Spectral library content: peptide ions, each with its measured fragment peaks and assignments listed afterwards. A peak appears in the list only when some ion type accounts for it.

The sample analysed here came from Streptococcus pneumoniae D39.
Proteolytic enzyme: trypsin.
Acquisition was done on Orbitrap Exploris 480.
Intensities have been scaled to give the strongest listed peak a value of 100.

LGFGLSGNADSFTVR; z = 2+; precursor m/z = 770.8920
175.121/10% (y1)
205.098/12% (int GF)
262.120/19% (int GFG)
609.336/23% (y5)
724.364/22% (y6)
795.401/23% (y7)
909.452/12% (y8)
966.466/59% (y9)
1053.493/100% (y10)
1166.585/27% (y11)
1223.616/32% (y12)
How sure: high, 99%

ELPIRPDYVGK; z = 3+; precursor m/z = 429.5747
136.076/7% (immonium Y)
147.113/23% (y1)
186.123/14% (y2-18)
187.108/5% (y2-17)
204.135/57% (y2)
215.139/82% (a2)
225.124/7% (b2-18)
243.135/5% (b2)
303.202/8% (y3)
348.866/64% (y9^3+)
367.245/10% (int PIR)
376.151/4% (int PDY)
417.727/17% (y7^2+)
466.265/10% (y4)
474.269/42% (y8^2+)
482.272/5% (int IRPD)
514.285/4% (y9-17^2+)
522.795/100% (y9^2+)
532.249/3% (int RPDY)
562.293/2% (b10-17^2+)
579.325/41% (int PIRPD)
678.346/8% (y6)
742.388/55% (int PIRPDY)
834.450/5% (y7)
How sure: high, 99%

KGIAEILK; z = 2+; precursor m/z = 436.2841
101.107/8% (a1)
102.055/10% (immonium E)
129.102/100% (y1-18)
130.086/43% (y1-17)
147.113/67% (y1)
169.098/5% (b2-17)
186.124/6% (b2)
260.196/24% (y2)
282.185/5% (b3-17)
299.209/8% (b3)
373.282/10% (y3)
427.771/48% (prec-17^2+)
481.270/6% (b5-18)
482.264/18% (b5-17)
499.289/18% (b5)
502.323/6% (y4)
573.363/14% (y5)
584.376/11% (a6)
594.358/5% (b6-18)
595.346/13% (b6-17)
612.368/44% (b6)
686.447/17% (y6)
725.450/12% (b7)
743.466/93% (y7)
How sure: high, 98%

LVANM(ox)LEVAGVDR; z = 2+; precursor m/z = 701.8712
175.119/40% (y1)
185.165/95% (a2)
186.087/10% (int AN)
213.160/54% (b2)
215.139/13% (int LE-28)
243.134/11% (int LE)
262.086/19% (int NM(ox))
284.198/9% (b3)
290.147/12% (y2)
333.123/22% (int ANM(ox))
381.215/7% (b4-17)
446.236/36% (y4)
503.257/8% (y9^2+)
517.272/65% (y5)
528.254/11% (b5-17)
545.279/11% (b5)
560.276/7% (y10^2+)
587.283/8% (y11-17^2+)
616.342/74% (y6)
727.379/11% (y7-18)
745.383/100% (y7)
858.468/100% (y8)
941.505/23% (y9-64)
1005.503/26% (y9)
1055.543/28% (y10-64)
1119.559/24% (y10)
1126.583/62% (y11-64)
1190.587/57% (y11)
How sure: high, 99%

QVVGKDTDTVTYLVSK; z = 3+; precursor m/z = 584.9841
171.150/4% (int VV-28)
173.128/13% (int TV-28)
183.113/44% (int TV-18)
186.124/18% (int GK)
189.088/4% (int DT-28)
199.144/4% (int VV)
200.139/46% (a2)
201.123/6% (int TV)
210.124/17% (b2-18)
211.108/5% (b2-17)
216.134/9% (y2-18)
217.082/6% (int DT)
228.135/12% (b2)
234.145/66% (y2)
237.123/19% (int TY-28)
249.161/5% (int YL-28)
265.118/23% (int TY)
277.155/8% (int YL)
285.194/4% (int VGK)
301.152/4% (int GKD)
305.172/6% (b6-18^2+)
309.192/7% (b3-18)
310.176/6% (b3-17)
333.214/37% (y3)
355.697/7% (b7-18^2+)
378.202/27% (int TYL)
400.220/6% (int VGKD)
413.209/10% (b8-18^2+)
446.297/31% (y4)
463.732/8% (b9-18^2+)
477.271/12% (int VTYL)
494.311/4% (b5-18)
504.765/3% (y9-17^2+)
563.790/5% (b11-18^2+)
578.981/19% (prec-18^3+)
609.360/37% (y5)
645.322/5% (b12-18^2+)
676.352/3% (y12-18^2+)
685.372/6% (y12^2+)
692.392/5% (y6-18)
704.867/4% (y13-18^2+)
710.408/100% (y6)
713.872/10% (y13^2+)
754.401/4% (y14-18^2+)
754.905/5% (y14-17^2+)
763.409/11% (y14^2+)
809.480/21% (y7)
825.416/5% (b8-18)
826.395/23% (b8-17)
910.533/16% (y8)
926.460/7% (b9-18)
927.447/14% (b9-17)
1025.551/12% (y9)
1109.564/4% (y10-17)
1126.595/10% (y10)
1241.634/13% (y11)
How sure: high, 99%